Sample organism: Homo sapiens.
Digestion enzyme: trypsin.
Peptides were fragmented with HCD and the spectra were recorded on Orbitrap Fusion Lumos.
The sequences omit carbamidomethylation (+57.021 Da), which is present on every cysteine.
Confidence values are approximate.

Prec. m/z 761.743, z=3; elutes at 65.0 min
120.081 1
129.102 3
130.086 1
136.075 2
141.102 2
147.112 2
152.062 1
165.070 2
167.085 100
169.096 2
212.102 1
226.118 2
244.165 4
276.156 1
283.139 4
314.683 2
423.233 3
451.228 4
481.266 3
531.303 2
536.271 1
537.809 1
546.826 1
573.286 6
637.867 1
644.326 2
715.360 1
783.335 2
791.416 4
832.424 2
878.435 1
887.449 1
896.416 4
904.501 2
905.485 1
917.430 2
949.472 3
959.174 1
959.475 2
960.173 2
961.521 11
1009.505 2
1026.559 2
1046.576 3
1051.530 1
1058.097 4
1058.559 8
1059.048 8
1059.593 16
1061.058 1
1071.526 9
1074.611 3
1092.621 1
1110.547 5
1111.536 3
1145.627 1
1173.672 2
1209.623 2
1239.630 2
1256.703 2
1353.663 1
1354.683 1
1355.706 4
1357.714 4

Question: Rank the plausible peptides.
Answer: ARGFVPYIGIVTILM(ox)NDYPK (very high)

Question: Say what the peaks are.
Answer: 147.112 [y1] | 244.165 [y2] | 783.335 [y6] | 896.416 [y7] | 1009.505 [y8] | 1110.547 [y9] | 1209.623 [y10] | 531.303 [b5] | 314.683 [b6²⁺] | 791.416 [b7] | 904.501 [b8] | 961.521 [b9] | 481.266 [b9²⁺] | 1074.611 [b10] | 537.809 [b10²⁺] | 1173.672 [b11] | 637.867 [b12²⁺] | 129.102 [y1-H2O] | 130.086 [y1-NH3] | 832.424 [y7-CH4SO] | 1256.703 [b12-H2O] | 120.081 [imm. F] | 136.075 [imm. Y]

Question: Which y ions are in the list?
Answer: y1, y2, y6, y7, y8, y9 and y10.

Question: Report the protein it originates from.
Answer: Signal peptidase complex catalytic subunit SEC11A (SEC11A, P67812), residues 142 to 161.

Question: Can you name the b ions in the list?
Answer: b5, b6, b7, b8, b9, b10, b11 and b12.